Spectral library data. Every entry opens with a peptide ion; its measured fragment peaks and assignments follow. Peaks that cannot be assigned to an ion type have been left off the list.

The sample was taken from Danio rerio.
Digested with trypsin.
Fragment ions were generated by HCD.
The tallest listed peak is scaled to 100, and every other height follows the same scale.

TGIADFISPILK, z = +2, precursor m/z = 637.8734
	pk 141.066 2 [b2-H2O]
	pk 143.118 13 [internal GI-CO]
	pk 147.113 17 [y1]
	pk 157.098 3 [internal SP-CO]
	pk 157.134 10 [internal IA-CO]
	pk 159.077 35 [b2]
	pk 171.113 10 [internal GI]
	pk 173.129 2 [internal IS-CO]
	pk 183.150 10 [internal PI-CO]
	pk 185.093 6 [internal SP]
	pk 185.129 10 [internal IA]
	pk 187.072 3 [internal AD]
	pk 201.124 5 [internal IS]
	pk 211.145 13 [internal PI]
	pk 233.165 5 [internal FI-CO]
	pk 235.108 5 [internal DF-CO]
	pk 242.151 5 [internal GIA]
	pk 242.186 6 [y2-H2O]
	pk 244.166 6 [a3]
	pk 254.150 6 [b3-H2O]
	pk 260.197 33 [y2]
	pk 261.160 3 [internal FI]
	pk 263.103 7 [internal DF]
	pk 272.161 48 [b3]
	pk 280.166 4 [internal ISP-H2O]
	pk 298.177 16 [internal ISP]
	pk 300.156 8 [internal IAD]
	pk 315.204 3 [a4]
	pk 324.229 12 [internal PIL]
	pk 325.189 2 [b4-H2O]
	pk 334.140 11 [internal ADF]
	pk 343.199 7 [b4]
	pk 348.193 2 [internal FIS]
	pk 357.178 4 [internal GIAD]
	pk 373.281 4 [y3]
	pk 376.188 5 [internal DFI]
	pk 411.261 12 [internal ISPI]
	pk 440.216 6 [b5-H2O]
	pk 447.224 6 [internal IADF]
	pk 452.324 3 [y4-H2O]
	pk 458.226 4 [b5]
	pk 463.221 3 [internal DFIS]
	pk 470.335 81 [y4]
	pk 539.357 5 [y5-H2O]
	pk 557.367 59 [y5]
	pk 577.302 3 [a6]
	pk 587.285 3 [b6-H2O]
	pk 605.296 2 [b6]
	pk 628.868 2 [prec-H2O²⁺]
	pk 670.452 33 [y6]
	pk 718.381 2 [b7]
	pk 817.520 38 [y7]
	pk 932.547 59 [y8]
	pk 985.576 4 [y9-H2O]
	pk 1003.585 100 [y9]
	pk 1116.675 5 [y10]
	pk 1173.695 3 [y11]
Certainty: 0.99

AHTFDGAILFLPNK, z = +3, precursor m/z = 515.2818
	pk 181.109 3 [a2]
	pk 183.150 2 [internal LP-CO]
	pk 184.109 3 [internal PN-CO]
	pk 199.181 5 [internal IL-CO]
	pk 209.104 15 [b2]
	pk 211.144 2 [internal LP]
	pk 212.104 20 [internal PN]
	pk 227.176 2 [internal IL]
	pk 239.114 4 [internal HT]
	pk 243.146 2 [y2-H2O]
	pk 244.130 5 [y2-NH3]
	pk 261.158 22 [y2]
	pk 292.142 3 [b3-H2O]
	pk 310.152 8 [b3]
	pk 315.137 1 [b6²⁺]
	pk 340.199 7 [y3-H2O]
	pk 341.182 11 [y3-NH3]
	pk 350.658 1 [b7²⁺]
	pk 358.209 100 [y3]
	pk 366.228 1 [y6²⁺]
	pk 374.244 2 [internal ILF]
	pk 439.210 2 [b4-H2O]
	pk 453.283 2 [y4-H2O]
	pk 454.268 1 [y4-NH3]
	pk 457.221 2 [b4]
	pk 471.294 22 [y4]
	pk 501.212 2 [internal HTFD]
	pk 554.236 2 [b5-H2O]
	pk 572.247 4 [b5]
	pk 601.275 2 [a6]
	pk 611.259 7 [b6-H2O]
	pk 618.363 27 [y5]
	pk 629.270 17 [b6]
	pk 672.312 17 [a7]
	pk 682.296 21 [b7-H2O]
	pk 700.307 59 [b7]
	pk 731.447 20 [y6]
	pk 785.396 6 [a8]
	pk 795.379 6 [b8-H2O]
	pk 813.391 22 [b8]
	pk 844.529 2 [y7]
	pk 926.474 3 [b9]
Certainty: 0.99